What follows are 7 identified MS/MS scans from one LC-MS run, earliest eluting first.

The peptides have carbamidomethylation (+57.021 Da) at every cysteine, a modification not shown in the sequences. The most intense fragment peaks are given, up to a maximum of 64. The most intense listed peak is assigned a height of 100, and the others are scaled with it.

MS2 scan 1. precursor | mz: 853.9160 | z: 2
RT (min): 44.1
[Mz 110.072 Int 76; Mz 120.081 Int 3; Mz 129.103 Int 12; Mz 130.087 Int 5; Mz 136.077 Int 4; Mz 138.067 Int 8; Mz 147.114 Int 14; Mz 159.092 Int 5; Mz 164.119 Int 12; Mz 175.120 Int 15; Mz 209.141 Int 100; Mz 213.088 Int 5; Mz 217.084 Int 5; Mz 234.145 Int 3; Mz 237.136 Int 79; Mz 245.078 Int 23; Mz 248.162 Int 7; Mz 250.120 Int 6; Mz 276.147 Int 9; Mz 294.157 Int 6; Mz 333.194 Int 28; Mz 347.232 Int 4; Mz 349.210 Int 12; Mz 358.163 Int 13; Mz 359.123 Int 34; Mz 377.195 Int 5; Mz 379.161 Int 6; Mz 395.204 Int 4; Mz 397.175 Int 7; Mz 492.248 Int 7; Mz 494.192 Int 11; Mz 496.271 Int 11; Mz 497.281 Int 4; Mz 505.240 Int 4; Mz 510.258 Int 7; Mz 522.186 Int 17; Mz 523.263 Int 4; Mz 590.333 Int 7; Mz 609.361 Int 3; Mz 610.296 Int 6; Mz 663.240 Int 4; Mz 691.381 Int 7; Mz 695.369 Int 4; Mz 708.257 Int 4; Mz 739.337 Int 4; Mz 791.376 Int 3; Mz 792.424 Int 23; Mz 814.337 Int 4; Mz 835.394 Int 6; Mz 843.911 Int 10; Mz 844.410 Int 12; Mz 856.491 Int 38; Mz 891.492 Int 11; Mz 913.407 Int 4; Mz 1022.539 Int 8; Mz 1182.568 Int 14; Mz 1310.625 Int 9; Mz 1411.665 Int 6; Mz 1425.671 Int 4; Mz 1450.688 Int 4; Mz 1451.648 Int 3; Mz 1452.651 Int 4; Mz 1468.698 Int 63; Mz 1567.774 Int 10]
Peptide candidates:
* HVGTQCMVTTGGTSLR with an M+2 precursor: 0.99
Molecular formula: C68H117N23O24S2; Explained intensity: 58%; Neutral mass: 1705.817 Da (M+2 peak)
Matched peaks:
imm(H) 110.07
y1 175.12
a2 209.14
b2 237.14
b3-18 276.15
b3 294.16
b4-18 377.20
b4 395.20
b5 523.26
y6 590.33
y7 691.38
y8 792.42
b7 814.34
prec-18(2+) 843.91
prec-17(2+) 844.41
y9 891.49
b8 913.41
y10 1022.54
y11 1182.57
y12 1310.63
y13 1411.67
y14-18 1450.69
y14 1468.70
y15 1567.77

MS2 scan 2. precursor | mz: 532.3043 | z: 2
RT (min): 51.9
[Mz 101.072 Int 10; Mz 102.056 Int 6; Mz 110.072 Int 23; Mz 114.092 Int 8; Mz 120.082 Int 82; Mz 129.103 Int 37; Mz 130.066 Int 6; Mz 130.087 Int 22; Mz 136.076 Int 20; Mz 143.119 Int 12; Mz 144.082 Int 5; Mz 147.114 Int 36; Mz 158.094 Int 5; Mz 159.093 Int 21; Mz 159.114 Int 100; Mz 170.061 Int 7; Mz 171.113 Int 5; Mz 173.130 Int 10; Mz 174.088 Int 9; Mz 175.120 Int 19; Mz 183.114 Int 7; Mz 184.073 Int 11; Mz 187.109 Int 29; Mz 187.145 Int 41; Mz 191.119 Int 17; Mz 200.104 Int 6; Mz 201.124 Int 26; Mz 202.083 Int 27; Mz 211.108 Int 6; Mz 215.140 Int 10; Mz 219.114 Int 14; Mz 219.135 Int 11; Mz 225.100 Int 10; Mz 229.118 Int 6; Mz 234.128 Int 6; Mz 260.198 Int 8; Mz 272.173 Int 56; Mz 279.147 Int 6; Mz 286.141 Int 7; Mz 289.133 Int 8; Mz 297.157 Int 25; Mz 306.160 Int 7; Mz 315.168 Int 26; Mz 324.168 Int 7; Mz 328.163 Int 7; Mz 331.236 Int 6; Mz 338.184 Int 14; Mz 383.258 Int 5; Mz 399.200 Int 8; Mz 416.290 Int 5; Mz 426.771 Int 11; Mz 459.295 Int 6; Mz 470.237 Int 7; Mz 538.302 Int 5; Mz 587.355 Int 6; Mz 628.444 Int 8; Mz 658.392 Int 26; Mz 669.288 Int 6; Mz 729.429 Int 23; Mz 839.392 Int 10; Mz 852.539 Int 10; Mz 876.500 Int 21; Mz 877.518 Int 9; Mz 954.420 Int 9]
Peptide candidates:
* SVFAAQQAIK with an M+1 precursor: 0.99
Molecular formula: C48H79N13O14; Explained intensity: 42%; Neutral mass: 1062.594 Da (M+1 peak)
Matched peaks:
imm(Q) 101.07
imm(F) 120.08
y1-18 129.10
y1-17 130.09
y1 147.11
a2 159.11
b2 187.11
y2 260.20
int. AQQ 328.16
y3 331.24
int. AAQQ 399.20
y4 459.30
y5 587.36
y6 658.39
y7 729.43
y8 876.50

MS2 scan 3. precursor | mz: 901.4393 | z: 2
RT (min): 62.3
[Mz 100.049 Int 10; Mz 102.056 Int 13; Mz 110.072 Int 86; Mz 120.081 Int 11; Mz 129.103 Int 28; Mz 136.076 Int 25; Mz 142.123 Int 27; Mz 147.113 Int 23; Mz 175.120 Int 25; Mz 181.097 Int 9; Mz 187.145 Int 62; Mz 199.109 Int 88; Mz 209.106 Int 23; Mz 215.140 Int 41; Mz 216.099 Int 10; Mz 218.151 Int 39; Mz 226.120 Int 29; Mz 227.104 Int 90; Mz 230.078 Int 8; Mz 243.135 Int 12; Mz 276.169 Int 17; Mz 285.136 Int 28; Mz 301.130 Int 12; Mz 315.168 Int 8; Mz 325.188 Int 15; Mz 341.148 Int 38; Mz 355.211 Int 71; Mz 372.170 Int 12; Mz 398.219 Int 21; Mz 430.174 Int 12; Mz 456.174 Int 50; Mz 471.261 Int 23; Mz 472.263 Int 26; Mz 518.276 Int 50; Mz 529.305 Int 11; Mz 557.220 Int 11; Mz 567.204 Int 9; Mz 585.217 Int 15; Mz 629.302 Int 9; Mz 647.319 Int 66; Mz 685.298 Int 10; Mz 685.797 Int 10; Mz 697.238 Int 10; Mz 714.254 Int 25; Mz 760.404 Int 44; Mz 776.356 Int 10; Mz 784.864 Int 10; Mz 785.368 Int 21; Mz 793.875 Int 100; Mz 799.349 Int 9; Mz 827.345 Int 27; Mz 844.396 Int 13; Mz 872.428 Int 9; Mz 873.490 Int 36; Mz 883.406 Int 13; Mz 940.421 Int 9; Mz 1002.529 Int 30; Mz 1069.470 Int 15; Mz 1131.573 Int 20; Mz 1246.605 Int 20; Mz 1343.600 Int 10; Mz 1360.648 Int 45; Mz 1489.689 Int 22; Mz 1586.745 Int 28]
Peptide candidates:
* ITPENDEELIEYHAK with an M+1 precursor: 0.99
Molecular formula: C79H121N19O29; Explained intensity: 75%; Neutral mass: 1800.864 Da (M+1 peak)
Matched peaks:
imm(E) 102.06
imm(H) 110.07
y1-18 129.10
imm(Y) 136.08
y1 147.11
int. TP-18 181.10
a2 187.15
int. TP 199.11
int. HA 209.11
b2 215.14
y2 218.15
int. PE 227.10
int. ND 230.08
int. EL 243.14
int. YH 301.13
int. PEN 341.15
y3 355.21
int. YHA 372.17
int. EYH 430.17
int. PEND 456.17
y4 518.28
int. PENDE 585.22
y5-18 629.30
y5 647.32
y6 760.40
y13-18(2+) 784.86
y13-17(2+) 785.37
y13(2+) 793.88
b7 799.35
y14(2+) 844.40
y7 873.49
y8 1002.53
y9 1131.57
y10 1246.61
y11 1360.65
y12 1489.69
y13 1586.75

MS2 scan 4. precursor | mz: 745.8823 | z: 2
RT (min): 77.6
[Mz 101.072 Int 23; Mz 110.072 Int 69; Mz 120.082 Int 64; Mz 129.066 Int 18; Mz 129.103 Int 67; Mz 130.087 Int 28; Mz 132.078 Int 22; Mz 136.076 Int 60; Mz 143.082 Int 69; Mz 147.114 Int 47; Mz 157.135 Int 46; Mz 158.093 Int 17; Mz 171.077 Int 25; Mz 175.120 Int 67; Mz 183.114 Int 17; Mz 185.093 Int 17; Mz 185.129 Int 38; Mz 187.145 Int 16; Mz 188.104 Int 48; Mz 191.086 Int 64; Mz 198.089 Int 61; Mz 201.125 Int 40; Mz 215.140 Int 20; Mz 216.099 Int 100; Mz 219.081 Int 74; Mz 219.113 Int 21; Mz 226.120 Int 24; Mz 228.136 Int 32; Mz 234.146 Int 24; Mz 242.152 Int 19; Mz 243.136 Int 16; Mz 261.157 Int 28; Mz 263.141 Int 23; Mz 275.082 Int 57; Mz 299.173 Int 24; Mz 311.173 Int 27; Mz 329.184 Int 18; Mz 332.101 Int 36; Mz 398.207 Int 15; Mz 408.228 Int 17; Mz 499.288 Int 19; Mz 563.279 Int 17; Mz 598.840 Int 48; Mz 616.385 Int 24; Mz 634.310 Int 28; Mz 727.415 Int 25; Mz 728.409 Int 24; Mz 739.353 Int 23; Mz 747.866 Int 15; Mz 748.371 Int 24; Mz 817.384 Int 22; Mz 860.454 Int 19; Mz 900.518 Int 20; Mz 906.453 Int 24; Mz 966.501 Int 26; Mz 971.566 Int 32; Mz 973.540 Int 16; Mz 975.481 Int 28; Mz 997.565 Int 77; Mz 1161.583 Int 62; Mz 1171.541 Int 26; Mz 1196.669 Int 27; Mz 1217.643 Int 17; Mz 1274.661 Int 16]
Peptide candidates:
* NTISVNNLADDVSK with an M+1 precursor: 0.90
Molecular formula: C61H104N18O25; Explained intensity: 28%; Neutral mass: 1489.750 Da (M+1 peak)
Matched peaks:
y1-18 129.10
y1-17 130.09
y1 147.11
a2 188.10
b2-18 198.09
b2 216.10
y2 234.15
int. NLA 299.17
b3-18 311.17
b3 329.18
b4-18 398.21
y6 634.31
y9 975.48
y11 1161.58
y12 1274.66

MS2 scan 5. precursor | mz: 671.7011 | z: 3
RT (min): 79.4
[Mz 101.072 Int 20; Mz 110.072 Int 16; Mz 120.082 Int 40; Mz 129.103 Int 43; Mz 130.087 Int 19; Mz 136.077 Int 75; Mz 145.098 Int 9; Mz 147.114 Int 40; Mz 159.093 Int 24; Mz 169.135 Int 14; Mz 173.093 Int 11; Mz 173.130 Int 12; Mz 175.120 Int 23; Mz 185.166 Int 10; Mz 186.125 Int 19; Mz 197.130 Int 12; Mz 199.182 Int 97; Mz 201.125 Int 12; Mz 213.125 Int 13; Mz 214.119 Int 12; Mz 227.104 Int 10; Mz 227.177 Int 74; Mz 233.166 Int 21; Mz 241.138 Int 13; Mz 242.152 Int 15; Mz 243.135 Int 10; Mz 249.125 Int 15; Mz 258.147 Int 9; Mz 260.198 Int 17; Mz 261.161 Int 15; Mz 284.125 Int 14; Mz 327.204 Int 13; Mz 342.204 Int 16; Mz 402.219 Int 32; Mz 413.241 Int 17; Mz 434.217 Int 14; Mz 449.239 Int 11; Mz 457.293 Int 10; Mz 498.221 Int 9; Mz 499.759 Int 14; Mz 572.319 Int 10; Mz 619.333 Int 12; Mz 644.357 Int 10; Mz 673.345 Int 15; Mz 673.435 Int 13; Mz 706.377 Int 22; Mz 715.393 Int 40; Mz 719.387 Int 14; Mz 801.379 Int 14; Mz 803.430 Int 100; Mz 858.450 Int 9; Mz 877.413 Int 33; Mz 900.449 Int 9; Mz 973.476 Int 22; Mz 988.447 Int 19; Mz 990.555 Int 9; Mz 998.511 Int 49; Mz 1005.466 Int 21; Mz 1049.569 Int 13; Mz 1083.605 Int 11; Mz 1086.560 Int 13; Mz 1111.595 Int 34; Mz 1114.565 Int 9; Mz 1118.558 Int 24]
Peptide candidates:
* AAGPHPLAPEGLVPSGLNSTK: 0.99
Molecular formula: C89H145N25O28; Explained intensity: 34%; Neutral mass: 2012.081 Da; Cleavage: one end was not made by the enzyme
Matched peaks:
imm(H) 110.07
y1-18 129.10
y1-17 130.09
y1 147.11
int. SGL 258.15
int. PEG 284.13
y8(2+) 402.22
b5 434.22
y4 449.24
b11(2+) 499.76
b7 644.36
y7 706.38
b8 715.39
y8 803.43
b11 998.51
a12 1083.61
b12 1111.60

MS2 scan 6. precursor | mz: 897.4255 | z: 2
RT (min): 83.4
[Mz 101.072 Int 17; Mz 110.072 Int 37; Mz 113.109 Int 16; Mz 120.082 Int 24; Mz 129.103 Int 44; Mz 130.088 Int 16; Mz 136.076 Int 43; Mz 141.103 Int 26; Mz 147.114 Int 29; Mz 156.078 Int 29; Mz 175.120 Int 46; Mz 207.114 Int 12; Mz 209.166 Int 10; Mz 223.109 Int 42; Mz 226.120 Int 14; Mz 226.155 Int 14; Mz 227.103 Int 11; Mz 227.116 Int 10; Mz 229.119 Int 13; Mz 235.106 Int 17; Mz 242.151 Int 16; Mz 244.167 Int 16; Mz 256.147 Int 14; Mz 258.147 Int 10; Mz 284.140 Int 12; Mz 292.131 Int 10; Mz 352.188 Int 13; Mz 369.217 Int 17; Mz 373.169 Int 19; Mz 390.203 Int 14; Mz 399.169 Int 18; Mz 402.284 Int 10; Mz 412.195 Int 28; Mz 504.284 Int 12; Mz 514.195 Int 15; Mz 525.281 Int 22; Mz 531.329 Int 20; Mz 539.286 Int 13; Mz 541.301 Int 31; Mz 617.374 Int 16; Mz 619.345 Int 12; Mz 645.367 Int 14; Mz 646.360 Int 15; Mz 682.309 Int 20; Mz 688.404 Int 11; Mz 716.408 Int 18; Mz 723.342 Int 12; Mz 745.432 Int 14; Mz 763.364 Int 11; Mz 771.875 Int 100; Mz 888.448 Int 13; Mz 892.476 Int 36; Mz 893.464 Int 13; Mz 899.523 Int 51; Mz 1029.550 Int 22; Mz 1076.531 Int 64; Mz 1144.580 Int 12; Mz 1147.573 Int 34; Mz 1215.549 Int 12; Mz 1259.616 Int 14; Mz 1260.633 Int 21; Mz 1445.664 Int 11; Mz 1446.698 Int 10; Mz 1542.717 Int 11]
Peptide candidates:
* SYPWDDHFVDEVKR with an M+1 precursor: 0.99
Molecular formula: C82H113N21O25; Explained intensity: 38%; Neutral mass: 1792.836 Da (M+1 peak)
Matched peaks:
imm(H) 110.07
imm(F) 120.08
imm(Y) 136.08
y1 175.12
a2 223.11
int. PWD 399.17
y3 402.28
int. PWDD 514.20
y4 531.33
y5 646.36
y11(2+) 723.34
y6 745.43
y12-17(2+) 763.36
y12(2+) 771.88
y7 892.48
y8 1029.55
y9 1144.58
y10 1259.62
y11 1445.66
y12 1542.72

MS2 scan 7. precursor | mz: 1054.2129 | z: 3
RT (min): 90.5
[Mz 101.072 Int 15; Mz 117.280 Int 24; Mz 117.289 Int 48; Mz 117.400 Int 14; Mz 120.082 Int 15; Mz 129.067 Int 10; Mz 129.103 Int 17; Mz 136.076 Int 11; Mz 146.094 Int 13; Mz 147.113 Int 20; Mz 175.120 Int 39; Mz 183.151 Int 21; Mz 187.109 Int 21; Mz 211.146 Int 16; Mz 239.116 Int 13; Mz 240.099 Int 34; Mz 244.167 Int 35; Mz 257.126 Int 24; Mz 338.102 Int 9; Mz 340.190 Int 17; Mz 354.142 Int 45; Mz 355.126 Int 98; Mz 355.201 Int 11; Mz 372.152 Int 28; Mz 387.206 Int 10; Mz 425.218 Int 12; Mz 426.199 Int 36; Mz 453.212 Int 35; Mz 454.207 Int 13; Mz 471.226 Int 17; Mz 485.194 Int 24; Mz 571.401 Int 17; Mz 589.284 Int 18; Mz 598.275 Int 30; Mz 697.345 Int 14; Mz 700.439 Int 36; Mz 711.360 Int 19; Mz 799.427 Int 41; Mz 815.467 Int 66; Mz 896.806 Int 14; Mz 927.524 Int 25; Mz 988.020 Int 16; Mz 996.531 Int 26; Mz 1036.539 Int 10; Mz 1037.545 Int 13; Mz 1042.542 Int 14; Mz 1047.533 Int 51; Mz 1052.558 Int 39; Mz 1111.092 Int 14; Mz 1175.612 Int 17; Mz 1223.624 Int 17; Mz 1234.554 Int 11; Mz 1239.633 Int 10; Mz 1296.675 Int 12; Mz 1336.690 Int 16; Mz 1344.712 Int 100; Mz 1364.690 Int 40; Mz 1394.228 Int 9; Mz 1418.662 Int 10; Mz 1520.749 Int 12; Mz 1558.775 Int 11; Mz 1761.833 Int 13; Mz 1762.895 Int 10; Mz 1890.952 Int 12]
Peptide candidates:
* QQDVPLEELDQRPQINVNDKPITDEPK with an M+2 precursor: 0.90
Molecular formula: C135H220N38O49; Explained intensity: 53%; Neutral mass: 3159.617 Da (M+2 peak)
Matched peaks:
a1 101.07
y1-18 129.10
y1 147.11
int. PL-28 183.15
y3(2+) 187.11
int. PL 211.15
b2-18 239.12
b2-17 240.10
y2 244.17
b2 257.13
int. PLE 340.19
b3-18 354.14
b3-17 355.13
y3-18 355.20
b3 372.15
b4-18 453.21
b4 471.23
y5 589.28
int. PLEELD 697.35
y7 799.43
y8 927.52
y17-17(2+) 988.02
y17(2+) 996.53
y9 1042.54
prec-18(3+) 1047.53
y21(2+) 1239.63
y23(2+) 1344.71
y24(2+) 1394.23

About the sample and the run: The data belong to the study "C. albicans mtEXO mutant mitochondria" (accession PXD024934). Derived from Candida albicans. Sample conditions: material: isolated mitochondria; extract: FASP trypsin digest. Proteolysis: trypsin. MS instrument: LTQ Orbitrap Elite | fragmentation: HCD.